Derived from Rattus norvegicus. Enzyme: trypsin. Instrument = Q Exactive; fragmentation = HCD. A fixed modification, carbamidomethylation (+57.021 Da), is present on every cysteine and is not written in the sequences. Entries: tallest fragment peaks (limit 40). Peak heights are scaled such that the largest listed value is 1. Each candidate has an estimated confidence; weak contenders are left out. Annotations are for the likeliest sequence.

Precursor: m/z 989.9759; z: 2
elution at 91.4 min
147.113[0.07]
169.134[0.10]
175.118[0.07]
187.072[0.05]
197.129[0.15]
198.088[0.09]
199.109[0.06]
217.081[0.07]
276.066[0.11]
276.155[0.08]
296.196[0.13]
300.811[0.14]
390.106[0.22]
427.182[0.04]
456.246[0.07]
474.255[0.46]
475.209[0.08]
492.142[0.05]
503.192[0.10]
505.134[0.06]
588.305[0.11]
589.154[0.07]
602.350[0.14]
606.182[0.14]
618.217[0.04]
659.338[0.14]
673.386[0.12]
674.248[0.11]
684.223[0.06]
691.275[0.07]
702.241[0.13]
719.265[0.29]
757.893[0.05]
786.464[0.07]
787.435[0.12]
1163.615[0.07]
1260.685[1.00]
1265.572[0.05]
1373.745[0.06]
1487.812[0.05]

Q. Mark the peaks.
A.
y1: 147.11
y2: 276.16
y4: 474.26
y5: 602.35
y6: 673.39
y7: 786.46
y10: 1163.62
y11: 1260.69
y12: 1373.75
y13: 1487.81
b2: 217.08
b4: 492.14
b5: 606.18
b6: 719.27
y4-H2O: 456.25
b5-NH3: 589.15
b6-NH3: 702.24
a6: 691.28
int. PT: 199.11
int. DC: 276.07
int. CDN: 390.11
int. CDNL: 503.19
int. DCDN: 505.13
int. PTFEI: 588.31
int. PTFEIA: 659.34

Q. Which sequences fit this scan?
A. TDCDNLPTFEIAKPTEK (confidence 0.99)

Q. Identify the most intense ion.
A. m/z 1260.685, ion y11, the last 11 residues (PTFEIAKPTEK), charge 1+.

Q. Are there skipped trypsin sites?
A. Missed sites: 0.

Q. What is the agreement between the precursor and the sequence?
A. The computed m/z is 989.9750; the error is therefore +1.0 ppm.